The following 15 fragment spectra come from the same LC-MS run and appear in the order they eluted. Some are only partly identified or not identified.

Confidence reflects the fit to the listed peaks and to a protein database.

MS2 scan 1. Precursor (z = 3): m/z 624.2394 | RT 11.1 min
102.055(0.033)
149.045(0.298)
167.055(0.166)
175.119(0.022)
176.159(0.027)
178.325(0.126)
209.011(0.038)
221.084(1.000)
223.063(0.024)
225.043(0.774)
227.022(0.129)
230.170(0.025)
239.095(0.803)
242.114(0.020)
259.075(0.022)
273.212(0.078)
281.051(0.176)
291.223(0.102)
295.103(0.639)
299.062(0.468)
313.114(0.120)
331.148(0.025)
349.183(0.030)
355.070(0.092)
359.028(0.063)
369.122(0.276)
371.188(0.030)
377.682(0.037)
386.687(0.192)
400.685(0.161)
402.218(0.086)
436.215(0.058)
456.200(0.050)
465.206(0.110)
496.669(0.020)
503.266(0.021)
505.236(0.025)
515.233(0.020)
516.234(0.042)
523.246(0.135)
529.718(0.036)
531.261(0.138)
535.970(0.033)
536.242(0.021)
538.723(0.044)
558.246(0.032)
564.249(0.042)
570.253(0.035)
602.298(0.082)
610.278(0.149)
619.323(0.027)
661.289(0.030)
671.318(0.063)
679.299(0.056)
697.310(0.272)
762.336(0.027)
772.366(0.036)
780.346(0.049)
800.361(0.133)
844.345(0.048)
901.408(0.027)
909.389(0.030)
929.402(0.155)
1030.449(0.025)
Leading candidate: [+229.1629]-GDEAS[+79.9663]EEM[+15.9949]SSSSSSR, probability 99%
Peak annotations:
697.310: y7
929.402: b7-H3PO4
610.278: y6
531.261: b3
523.246: y5
800.361: b6-H3PO4
402.218: b2
602.298: b4
671.318: b5-H3PO4
436.215: y4
679.299: y7-H2O
780.346: y8-CH4SO
844.345: y8
102.055: E immonium
349.183: y3
909.389: y9-CH4SO
230.170: tag ion
505.236: y5-H2O
175.119: y1
503.266: a3

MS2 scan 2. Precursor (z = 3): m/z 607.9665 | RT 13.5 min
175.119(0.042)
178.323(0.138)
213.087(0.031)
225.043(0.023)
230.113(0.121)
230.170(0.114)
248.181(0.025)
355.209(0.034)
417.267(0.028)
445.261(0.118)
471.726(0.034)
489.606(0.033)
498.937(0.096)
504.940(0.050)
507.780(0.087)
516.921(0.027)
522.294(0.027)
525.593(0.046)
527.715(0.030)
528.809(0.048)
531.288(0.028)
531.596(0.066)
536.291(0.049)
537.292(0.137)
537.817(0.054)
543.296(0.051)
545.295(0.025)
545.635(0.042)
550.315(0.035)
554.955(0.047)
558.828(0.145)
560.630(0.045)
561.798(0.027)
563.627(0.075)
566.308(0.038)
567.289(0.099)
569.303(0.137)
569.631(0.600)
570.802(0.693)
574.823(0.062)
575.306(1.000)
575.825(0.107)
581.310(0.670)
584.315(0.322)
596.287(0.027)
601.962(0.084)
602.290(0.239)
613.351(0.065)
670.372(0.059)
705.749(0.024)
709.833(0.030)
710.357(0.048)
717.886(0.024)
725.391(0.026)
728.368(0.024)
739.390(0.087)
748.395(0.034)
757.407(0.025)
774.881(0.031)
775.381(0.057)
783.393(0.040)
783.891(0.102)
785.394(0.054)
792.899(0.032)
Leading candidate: [+229.1629]-GGTPAGSTRGS[+79.9663]PTRPN, probability 98%
Peak annotations:
575.306: parent-H3PO4+++
570.802: b11-H3PO4++
584.315: y5
602.290: parent-NH3+++
230.113: y2
445.261: b3
230.170: tag ion
567.289: y5-NH3
739.390: b7-H2O
507.780: b9++
601.962: parent-H2O+++
613.351: b5
670.372: b6
536.291: b10++
710.357: y7-H3PO4
566.308: y5-H2O
355.209: internal PTR
213.087: y2-NH3
709.833: b13-H2O++
417.267: a3
757.407: b7

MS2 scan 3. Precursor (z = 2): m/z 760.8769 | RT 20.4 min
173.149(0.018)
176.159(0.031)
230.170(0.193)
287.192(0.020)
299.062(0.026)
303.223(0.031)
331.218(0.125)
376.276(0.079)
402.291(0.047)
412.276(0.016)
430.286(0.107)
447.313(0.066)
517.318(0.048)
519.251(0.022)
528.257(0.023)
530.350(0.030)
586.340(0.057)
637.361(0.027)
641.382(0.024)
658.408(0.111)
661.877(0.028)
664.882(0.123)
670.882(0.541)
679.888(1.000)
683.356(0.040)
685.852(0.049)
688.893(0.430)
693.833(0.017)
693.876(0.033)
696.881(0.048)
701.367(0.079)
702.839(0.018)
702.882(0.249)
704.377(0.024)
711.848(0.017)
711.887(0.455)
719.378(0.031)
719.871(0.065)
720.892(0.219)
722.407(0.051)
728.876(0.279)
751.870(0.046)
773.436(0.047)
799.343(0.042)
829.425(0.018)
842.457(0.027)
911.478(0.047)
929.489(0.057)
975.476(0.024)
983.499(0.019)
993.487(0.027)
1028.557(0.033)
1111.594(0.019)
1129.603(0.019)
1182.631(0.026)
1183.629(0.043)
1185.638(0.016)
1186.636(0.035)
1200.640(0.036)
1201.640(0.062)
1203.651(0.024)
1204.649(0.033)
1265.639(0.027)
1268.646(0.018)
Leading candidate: [+229.1629]-TVSS[+79.9663]DQM[+15.9949]AK[+229.1629], probability 98%
Peak annotations:
711.887: parent-H3PO4++
728.876: parent-CH4SO++
230.170: tag ion
331.218: b1
658.408: y4-CH4SO
430.286: b2
701.367: b5-H3PO4
376.276: y1
447.313: y2
586.340: b4-H3PO4
722.407: y4
517.318: b3
402.291: a2
773.436: y5-CH4SO
751.870: parent-H2O++
799.343: b5
303.223: a1
530.350: y3-CH4SO
993.487: y7-H3PO4
829.425: b6-H3PO4
412.276: b2-H2O

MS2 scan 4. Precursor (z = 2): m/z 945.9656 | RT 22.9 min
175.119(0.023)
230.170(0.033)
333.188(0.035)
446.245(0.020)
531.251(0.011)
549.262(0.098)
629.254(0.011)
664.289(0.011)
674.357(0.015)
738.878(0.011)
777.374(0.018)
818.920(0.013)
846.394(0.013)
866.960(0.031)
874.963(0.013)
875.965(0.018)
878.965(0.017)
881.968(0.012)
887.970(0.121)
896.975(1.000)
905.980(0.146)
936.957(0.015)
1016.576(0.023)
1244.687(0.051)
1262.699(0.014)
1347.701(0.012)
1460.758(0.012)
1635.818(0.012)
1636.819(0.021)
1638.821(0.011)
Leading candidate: [+229.1629]-SEGSK[+229.1629]S[+79.9663]LDSEGTR, probability 90%; [+229.1629]-SEGS[+79.9663]K[+229.1629]SLDSEGTR, probability 10%
Peak annotations for the first candidate:
896.975: parent-H3PO4++
549.262: y5
1244.687: b8-H3PO4
333.188: y3
230.170: tag ion
175.119: y1
1016.576: b6-H3PO4
446.245: b2
777.374: y7
674.357: y11-H3PO4++
936.957: parent-H2O++
846.394: y8-H3PO4
1347.701: y11-H3PO4
1460.758: b10-H3PO4
531.251: y5-H2O
738.878: y12-H3PO4++
664.289: y6

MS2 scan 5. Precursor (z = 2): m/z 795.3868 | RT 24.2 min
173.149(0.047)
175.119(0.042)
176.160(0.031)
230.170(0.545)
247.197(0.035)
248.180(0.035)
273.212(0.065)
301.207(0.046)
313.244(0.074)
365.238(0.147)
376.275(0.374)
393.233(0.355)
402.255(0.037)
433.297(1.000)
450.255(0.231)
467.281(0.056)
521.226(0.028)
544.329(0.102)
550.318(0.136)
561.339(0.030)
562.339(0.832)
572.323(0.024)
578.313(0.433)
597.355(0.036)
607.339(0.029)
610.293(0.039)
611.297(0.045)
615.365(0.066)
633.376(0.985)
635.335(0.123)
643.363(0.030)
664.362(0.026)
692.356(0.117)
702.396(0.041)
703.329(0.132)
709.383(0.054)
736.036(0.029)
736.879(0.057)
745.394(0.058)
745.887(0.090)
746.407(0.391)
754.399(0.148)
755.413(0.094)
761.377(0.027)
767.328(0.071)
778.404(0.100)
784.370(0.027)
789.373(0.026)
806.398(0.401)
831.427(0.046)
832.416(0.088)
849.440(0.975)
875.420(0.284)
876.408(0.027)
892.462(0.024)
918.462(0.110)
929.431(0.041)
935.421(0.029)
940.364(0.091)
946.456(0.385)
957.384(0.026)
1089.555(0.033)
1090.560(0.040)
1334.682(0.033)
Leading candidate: [+229.1629]-YGQGGNC[+45.9877]AEGK[+229.1629] selected as M+2, probability 99%
Peak annotations:
433.297: y2
633.376: y4
562.339: y3
230.170: tag ion
578.313: b3
806.398: b6
376.275: y1
393.233: b1
450.255: b2
365.238: a1
550.318: a3
635.335: b4
692.356: b5
544.329: y3-H2O
778.404: a6
615.365: y4-H2O
935.421: y7-H2O
607.339: a4
789.373: b6-NH3
664.362: a5

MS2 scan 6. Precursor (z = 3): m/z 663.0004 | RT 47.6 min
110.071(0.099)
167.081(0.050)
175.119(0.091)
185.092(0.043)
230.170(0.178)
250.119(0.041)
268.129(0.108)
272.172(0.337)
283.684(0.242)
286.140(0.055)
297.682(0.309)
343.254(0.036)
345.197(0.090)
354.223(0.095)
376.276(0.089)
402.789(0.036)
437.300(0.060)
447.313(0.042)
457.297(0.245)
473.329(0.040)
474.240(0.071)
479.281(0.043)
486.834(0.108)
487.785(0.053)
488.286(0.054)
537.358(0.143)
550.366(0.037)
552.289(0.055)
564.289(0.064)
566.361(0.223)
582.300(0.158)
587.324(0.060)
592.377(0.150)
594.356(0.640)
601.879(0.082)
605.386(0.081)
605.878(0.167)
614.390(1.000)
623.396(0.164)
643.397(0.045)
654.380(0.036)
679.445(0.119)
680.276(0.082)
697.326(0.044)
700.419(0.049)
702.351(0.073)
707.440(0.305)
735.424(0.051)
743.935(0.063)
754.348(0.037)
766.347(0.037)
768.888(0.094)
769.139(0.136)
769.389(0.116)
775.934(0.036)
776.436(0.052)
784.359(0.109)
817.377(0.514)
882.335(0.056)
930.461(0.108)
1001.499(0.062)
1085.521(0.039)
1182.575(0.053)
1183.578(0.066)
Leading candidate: [+229.1629]-LGGHLPSTLSDGPSS[+79.9663]PR, probability 80%; [+229.1629]-LGGHLPSTLSDGPS[+79.9663]SPR, probability 15%
Peak annotations for the first candidate:
594.356: b4
272.172: y2
297.682: b4++
707.440: b5
457.297: b3
566.361: a4
230.170: tag ion
582.300: y6-H3PO4
679.445: a5
784.359: y8-H3PO4
268.129: internal PST-H2O
110.071: H immonium
354.223: b5++
175.119: y1
680.276: y6
1183.578: y12-H3PO4 isotope
882.335: y8
286.140: internal PST
488.286: b8-H2O++ isotope
1182.575: y12-H3PO4
487.785: b8-H2O++
697.326: y13++
1085.521: y11-H3PO4
343.254: b1

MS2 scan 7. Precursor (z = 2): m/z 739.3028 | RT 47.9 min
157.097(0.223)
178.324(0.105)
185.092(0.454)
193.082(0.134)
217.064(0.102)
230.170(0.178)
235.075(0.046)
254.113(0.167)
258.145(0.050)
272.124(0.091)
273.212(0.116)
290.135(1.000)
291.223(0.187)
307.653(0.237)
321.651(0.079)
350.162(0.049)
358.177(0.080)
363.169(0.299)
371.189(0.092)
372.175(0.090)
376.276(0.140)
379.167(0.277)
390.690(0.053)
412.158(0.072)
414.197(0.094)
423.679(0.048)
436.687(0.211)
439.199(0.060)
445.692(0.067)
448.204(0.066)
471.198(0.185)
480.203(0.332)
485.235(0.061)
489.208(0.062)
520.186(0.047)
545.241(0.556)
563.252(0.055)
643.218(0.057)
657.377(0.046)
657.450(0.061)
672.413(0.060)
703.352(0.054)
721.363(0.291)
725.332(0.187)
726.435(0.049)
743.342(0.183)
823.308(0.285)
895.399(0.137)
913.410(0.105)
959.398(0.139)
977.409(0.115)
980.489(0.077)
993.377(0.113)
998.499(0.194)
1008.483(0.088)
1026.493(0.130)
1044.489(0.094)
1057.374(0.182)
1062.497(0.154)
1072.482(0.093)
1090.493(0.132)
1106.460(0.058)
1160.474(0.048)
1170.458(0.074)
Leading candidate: [+229.1629]-C[+45.9877]PS[+79.9663]PTM[+15.9949]SLPSS, probability 99%
Peak annotations:
290.135: y3
545.241: b3-H3PO4
823.308: b5-H2O
379.167: b1
743.342: b5-H3PO4
1057.374: b7-H2O
230.170: tag ion
193.082: y2
1090.493: b8-H3PO4
977.409: b7-H3PO4
272.124: y3-H2O
1170.458: b8-H2O
643.218: b3

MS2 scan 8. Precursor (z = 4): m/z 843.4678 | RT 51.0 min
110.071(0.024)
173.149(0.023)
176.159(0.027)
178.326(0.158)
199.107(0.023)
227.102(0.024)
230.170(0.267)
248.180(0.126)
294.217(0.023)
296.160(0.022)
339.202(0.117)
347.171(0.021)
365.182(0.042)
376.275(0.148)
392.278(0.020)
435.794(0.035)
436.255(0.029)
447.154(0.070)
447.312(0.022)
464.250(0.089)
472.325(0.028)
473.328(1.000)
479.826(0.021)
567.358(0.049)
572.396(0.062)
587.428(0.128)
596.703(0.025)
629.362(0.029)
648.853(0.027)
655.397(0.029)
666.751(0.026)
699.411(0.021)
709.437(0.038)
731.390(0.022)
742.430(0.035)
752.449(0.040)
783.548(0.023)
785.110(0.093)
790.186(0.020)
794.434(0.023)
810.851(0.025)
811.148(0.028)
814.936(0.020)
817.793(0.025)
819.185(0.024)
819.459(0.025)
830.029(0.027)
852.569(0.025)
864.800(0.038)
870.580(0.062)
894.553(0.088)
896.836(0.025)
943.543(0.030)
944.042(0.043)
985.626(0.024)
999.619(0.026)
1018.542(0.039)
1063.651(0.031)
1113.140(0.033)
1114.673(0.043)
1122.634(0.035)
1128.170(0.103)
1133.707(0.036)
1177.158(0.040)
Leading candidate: [+229.1629]-K[+229.1629]PVSPPS[+79.9663]PK[+229.1629]AEPIQEPPTC[+45.9877]VPK[+229.1629] selected as M+2, probability 98%
Peak annotations:
473.328: y2
230.170: tag ion
376.275: y1
587.428: b1
339.202: internal PIQ
1128.170: b15-H3PO4++
785.110: b15+++
894.553: b11-H3PO4++
572.396: y3
870.580: b4
567.358: b7-H3PO4++
944.042: b11++ isotope
752.449: internal PK[+229.1629]AEP
1177.158: b15++
1133.707: b7-H3PO4
435.794: b4++
1063.651: b14-H3PO4++
943.543: b11++
655.397: internal PK[+229.1629]AE
629.362: b11+++
830.029: b10-H3PO4++
999.619: b13-H3PO4++
852.569: b4-H2O
227.102: internal EP
199.107: internal PT
783.548: b3
294.217: b1++
296.160: internal PPT
699.411: b13+++
392.278: b3++

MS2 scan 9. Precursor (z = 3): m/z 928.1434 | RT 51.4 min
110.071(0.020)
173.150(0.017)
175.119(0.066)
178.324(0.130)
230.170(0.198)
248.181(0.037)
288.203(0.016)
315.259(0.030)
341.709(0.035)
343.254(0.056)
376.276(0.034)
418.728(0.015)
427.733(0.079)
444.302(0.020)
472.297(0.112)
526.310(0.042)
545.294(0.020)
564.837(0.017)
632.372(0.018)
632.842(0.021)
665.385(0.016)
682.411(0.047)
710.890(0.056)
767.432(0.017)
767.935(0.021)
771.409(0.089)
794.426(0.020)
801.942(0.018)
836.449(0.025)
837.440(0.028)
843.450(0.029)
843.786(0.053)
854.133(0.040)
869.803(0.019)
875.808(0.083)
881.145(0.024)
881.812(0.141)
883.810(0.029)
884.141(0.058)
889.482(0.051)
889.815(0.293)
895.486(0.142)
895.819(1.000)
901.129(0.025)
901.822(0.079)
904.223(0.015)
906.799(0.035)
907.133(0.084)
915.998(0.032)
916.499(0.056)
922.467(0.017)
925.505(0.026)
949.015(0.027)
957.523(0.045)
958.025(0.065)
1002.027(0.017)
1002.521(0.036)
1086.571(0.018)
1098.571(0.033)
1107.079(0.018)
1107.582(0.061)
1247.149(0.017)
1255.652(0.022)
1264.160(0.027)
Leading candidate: [+229.1629]-LEPS[+79.9663]N[+0.9840]K[+229.1629]YEISIDGDRHTLR, probability 60%; [+229.1629]-LEPSNK[+229.1629]YEIS[+79.9663]IDGDRHTLR selected as M+1, probability 25%; something unlisted, probability 15%
Peak annotations for the first candidate:
230.170: tag ion
895.486: parent-H3PO4+++
472.297: b2
427.733: y7++
175.119: y1
958.025: y14-H2O++ isotope
916.499: b12-H3PO4++ isotope
343.254: b1
682.411: y5
957.523: y14-H2O++
526.310: y4
1002.521: b14-H3PO4++ isotope
341.709: y5++
915.998: b12-H3PO4++
315.259: a1
837.440: y7-NH3
836.449: y7-H2O
632.842: y11-H2O++
444.302: a2
110.071: H immonium
1107.079: y17-H3PO4++
801.942: b10-H3PO4++
922.467: parent-NH3+++
1002.027: b14-H3PO4++
665.385: y5-NH3
288.203: y2
418.728: y7-H2O++

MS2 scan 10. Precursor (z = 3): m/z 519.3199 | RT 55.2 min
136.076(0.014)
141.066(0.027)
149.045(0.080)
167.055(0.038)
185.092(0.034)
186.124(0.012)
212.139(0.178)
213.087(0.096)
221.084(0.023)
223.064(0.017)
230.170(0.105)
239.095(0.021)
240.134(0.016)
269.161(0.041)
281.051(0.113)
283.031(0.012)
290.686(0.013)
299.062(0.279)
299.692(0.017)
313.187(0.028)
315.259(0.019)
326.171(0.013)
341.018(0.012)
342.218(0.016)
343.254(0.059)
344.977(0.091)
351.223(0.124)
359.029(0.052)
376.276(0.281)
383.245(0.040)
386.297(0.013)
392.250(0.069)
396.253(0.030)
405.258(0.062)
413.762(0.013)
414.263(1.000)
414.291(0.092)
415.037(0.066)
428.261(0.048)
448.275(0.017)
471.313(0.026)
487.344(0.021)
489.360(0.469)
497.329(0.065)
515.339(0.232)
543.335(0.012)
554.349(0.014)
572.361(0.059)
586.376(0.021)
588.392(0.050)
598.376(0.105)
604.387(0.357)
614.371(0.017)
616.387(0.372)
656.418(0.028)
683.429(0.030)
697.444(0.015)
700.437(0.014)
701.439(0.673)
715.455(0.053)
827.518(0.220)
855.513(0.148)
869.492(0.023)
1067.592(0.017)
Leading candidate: not identified

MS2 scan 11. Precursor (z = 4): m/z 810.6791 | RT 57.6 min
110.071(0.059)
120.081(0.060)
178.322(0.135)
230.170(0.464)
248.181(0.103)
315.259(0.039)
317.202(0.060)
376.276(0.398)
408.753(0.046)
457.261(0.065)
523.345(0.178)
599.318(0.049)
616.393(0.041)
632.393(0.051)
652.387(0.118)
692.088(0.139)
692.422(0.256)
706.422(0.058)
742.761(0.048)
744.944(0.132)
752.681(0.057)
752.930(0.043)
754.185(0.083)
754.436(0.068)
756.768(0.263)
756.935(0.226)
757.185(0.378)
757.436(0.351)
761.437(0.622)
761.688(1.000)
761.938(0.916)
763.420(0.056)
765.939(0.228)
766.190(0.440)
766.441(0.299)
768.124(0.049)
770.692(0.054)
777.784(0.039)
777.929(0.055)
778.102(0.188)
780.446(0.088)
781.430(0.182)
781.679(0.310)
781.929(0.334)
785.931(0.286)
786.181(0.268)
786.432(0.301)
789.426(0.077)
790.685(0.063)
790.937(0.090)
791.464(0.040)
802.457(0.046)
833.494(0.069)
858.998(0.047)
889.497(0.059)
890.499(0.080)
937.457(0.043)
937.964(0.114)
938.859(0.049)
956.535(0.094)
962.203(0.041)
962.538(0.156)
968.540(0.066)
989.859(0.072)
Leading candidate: [+229.1629]-SAS[+79.9663]QS[+79.9663]SLDK[+229.1629]LDQELK[+229.1629]EQQK[+229.1629] selected as M+1, probability 45%; [+229.1629]-SAS[+79.9663]QSS[+79.9663]LDK[+229.1629]LDQELK[+229.1629]EQQK[+229.1629] selected as M+1, probability 30%; [+229.1629]-SASQS[+79.9663]S[+79.9663]LDK[+229.1629]LDQELK[+229.1629]EQQK[+229.1629] selected as M+1, probability 20%
Peak annotations for the first candidate:
761.437: y4
230.170: tag ion
376.276: y1
786.432: parent-H3PO4++++ 2nd isotope
785.931: parent-H3PO4++++
786.181: parent-H3PO4++++ isotope
692.422: y11+++ isotope
692.088: y11+++
744.944: y8++
457.261: b3-H3PO4
317.202: b1
632.393: y3
768.124: y13+++
858.998: y10++
802.457: y9++
616.393: y6++

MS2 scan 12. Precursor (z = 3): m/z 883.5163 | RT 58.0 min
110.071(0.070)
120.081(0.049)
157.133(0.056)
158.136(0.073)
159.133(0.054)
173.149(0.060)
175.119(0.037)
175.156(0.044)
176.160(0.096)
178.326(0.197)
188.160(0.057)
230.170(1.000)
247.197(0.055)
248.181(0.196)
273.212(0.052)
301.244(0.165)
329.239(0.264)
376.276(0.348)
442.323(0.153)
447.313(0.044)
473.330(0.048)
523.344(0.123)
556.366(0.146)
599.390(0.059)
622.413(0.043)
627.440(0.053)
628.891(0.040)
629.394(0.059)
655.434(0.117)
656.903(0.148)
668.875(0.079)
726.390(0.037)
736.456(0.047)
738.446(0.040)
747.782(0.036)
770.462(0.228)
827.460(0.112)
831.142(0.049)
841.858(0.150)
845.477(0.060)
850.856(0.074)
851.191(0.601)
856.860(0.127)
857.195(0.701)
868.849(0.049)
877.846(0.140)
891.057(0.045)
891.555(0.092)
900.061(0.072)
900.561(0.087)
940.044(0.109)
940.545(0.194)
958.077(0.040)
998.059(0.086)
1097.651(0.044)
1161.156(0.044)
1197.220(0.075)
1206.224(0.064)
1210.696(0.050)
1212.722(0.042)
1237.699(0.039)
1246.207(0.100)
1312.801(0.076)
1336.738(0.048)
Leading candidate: [+229.1629]-VINVNAK[+229.1629]N[+0.9840]Y[+79.9663]K[+229.1629]NVFK[+229.1629], probability 75%; [+229.1629]-VINVN[+0.9840]AK[+229.1629]NY[+79.9663]K[+229.1629]NVFK[+229.1629], probability 15%
Peak annotations for the first candidate:
230.170: tag ion
376.276: y1
329.239: b1
940.545: y9++
301.244: a1
442.323: b2
656.903: b8++
556.366: b3
877.846: parent-NH3+++
523.344: y2
655.434: b4
668.875: y6++
1312.801: b8
850.856: parent-H3PO4+++
599.390: b7++
627.440: a4
120.081: F immonium
1336.738: y6
736.456: y4
622.413: y3
726.390: y7++

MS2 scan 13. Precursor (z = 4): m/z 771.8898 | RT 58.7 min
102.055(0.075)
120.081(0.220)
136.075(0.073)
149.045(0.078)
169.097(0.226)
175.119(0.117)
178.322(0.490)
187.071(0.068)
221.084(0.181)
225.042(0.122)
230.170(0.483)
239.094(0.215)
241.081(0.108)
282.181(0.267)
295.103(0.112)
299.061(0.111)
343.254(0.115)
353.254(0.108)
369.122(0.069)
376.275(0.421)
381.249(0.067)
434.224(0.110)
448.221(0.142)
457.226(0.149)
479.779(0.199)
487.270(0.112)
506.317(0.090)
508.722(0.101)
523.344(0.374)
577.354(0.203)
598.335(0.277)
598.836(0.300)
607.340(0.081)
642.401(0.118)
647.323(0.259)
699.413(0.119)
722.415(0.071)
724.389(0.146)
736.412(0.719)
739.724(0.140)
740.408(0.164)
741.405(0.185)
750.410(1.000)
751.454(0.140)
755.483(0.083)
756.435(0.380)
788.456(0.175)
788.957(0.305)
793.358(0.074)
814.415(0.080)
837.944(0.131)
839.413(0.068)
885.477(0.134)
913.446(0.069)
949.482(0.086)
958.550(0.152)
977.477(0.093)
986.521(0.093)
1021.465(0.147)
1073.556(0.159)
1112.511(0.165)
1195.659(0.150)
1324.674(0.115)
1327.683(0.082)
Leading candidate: [+229.1629]-IYAM[+15.9949]N[+0.9840]SEGLGEPALVPGT[+79.9663]PK[+229.1629]AEER, probability 90%
Peak annotations:
230.170: tag ion
788.957: y13-H3PO4++ isotope
598.836: y9-H3PO4++ isotope
598.335: y9-H3PO4++
647.323: y9++
577.354: b3
479.779: y6++
788.456: y13-H3PO4++
1112.511: b8
958.550: y6
1195.659: y9-H3PO4
724.389: b4
175.119: y1
343.254: b1
506.317: b2
102.055: E immonium
136.075: Y immonium
839.413: b5

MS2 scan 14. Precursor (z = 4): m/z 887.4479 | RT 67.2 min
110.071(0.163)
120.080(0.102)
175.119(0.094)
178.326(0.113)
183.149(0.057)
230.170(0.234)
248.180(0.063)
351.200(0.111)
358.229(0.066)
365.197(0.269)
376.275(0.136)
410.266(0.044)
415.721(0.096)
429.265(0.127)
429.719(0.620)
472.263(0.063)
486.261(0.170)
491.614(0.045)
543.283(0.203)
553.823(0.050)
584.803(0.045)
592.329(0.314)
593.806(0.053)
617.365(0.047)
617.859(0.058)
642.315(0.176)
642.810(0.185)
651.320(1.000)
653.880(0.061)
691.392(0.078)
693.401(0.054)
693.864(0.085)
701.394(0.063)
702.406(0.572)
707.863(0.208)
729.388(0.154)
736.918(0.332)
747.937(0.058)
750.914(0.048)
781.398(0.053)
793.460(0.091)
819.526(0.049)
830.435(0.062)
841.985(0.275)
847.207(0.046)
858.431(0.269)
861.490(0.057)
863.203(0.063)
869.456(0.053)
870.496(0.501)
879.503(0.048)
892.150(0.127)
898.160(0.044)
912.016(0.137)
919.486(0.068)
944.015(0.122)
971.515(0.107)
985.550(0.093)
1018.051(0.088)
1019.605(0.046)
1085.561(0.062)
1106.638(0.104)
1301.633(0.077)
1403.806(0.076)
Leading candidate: [+229.1629]-QAYHEINTDLFM[+15.9949]GPLS[+79.9663]PSLSAESSLK[+229.1629]R selected as M+1, probability 99%
Peak annotations:
651.320: b9++
429.719: b5++
702.406: y11++
870.496: y15-H3PO4++
736.918: y12-H3PO4++
592.329: b3
841.985: y14-H3PO4++
365.197: b4++
858.431: b5
230.170: tag ion
707.863: b10++
543.283: b7++
642.810: b9-NH3++
642.315: b9-H2O++
486.261: b6++
110.071: H immonium
729.388: b4
429.265: b2
944.015: y16-H3PO4++
971.515: b6
1106.638: y8
120.080: F immonium
175.119: y1
793.460: y13-H3PO4++
1301.633: b9
1403.806: y11
919.486: y15++
358.229: b1
701.394: a4
1085.561: b7
830.435: a5
653.880: y10++
693.401: y11-H2O++
593.806: b8++
781.398: b11++
553.823: y8++
819.526: y5
1019.605: y7
584.803: b8-H2O++
410.266: y5++

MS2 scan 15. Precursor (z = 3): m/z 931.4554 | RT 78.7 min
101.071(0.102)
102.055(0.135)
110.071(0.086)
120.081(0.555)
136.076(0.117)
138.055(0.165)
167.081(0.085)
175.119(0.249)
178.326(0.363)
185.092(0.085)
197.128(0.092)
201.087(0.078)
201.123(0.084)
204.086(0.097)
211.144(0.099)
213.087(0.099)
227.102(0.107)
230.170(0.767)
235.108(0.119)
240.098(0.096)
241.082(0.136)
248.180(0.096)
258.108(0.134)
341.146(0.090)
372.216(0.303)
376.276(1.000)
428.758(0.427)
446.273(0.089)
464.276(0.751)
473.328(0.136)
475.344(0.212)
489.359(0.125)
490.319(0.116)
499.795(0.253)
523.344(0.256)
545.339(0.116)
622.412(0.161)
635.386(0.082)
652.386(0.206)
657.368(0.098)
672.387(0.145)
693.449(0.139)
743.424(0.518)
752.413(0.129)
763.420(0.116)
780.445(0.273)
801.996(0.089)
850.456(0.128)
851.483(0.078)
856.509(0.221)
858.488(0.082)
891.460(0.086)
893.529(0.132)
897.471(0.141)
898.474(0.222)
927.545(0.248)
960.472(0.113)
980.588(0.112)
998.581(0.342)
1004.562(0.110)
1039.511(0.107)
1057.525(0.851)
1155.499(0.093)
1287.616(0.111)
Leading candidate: [+229.1629]-VASGQALAAFC[+45.9877]LTEPS[+79.9663]SGSDVASIR, probability 65%; [+229.1629]-VASGQALAAFC[+45.9877]LTEPSS[+79.9663]GSDVASIR, probability 10%; [+229.1629]-VASGQALAAFC[+45.9877]LTEPSSGS[+79.9663]DVASIR, probability 10%
Peak annotations for the first candidate:
1057.525: y11-H3PO4
230.170: tag ion
120.081: F immonium
743.424: b6
998.581: b9
175.119: y1
927.545: b8
856.509: b7
672.387: b5
102.055: E immonium
545.339: y5
960.472: y10-H3PO4
1287.616: y13-H3PO4
101.071: Q immonium
1155.499: y11
446.273: y4
891.460: y9

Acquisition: Species sampled: Mus musculus. Recorded for this sample: strain: C57BL/6J; material: quadriceps muscle; extract: TiO2 phosphopeptide enrichment (acetyl-lysine flow-through); sex: male; mixed groups: young, aged, aged + Corylin, pooled reference. The proteins had been digested by trypsin. Instrument used: Orbitrap Fusion Lumos.